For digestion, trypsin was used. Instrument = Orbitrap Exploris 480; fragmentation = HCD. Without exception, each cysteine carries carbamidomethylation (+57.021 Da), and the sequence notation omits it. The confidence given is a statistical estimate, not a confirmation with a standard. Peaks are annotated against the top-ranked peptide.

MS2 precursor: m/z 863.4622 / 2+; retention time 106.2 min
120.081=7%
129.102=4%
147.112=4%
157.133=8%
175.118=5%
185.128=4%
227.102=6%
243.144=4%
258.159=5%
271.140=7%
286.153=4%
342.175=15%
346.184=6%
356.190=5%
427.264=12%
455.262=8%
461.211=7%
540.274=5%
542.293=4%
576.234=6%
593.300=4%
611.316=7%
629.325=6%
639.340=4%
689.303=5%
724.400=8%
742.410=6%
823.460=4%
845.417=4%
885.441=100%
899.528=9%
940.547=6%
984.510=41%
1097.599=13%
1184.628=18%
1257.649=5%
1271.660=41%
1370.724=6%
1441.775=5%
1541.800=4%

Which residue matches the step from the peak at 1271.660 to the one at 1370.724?
The residue matching the gap of 99.064 is valine (V), residue mass 99.068.

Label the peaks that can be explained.
175.118 y1 +R, 346.184 y3 +NG, 461.211 y4 +D, 576.234 y5 +D, 885.441 y8 +PVL, 984.510 y9 +V, 1097.599 y10 +I, 1184.628 y11 +S, 1271.660 y12 +S, 1370.724 y13 +V, 1541.800 y16 +GGG, 185.128 b2 +AI, 356.190 b5 +GGG, 455.262 b6 +V, 542.293 b7 +S, 629.325 b8 +S, 742.410 b9 +I, 611.316 b8-H2O, 724.400 b9-H2O, 823.460 b10-H2O, 157.133 a2, 427.264 a6, 271.140 int GGGV

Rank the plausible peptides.
AIGGGVSSIVPVLDDNGR, 99%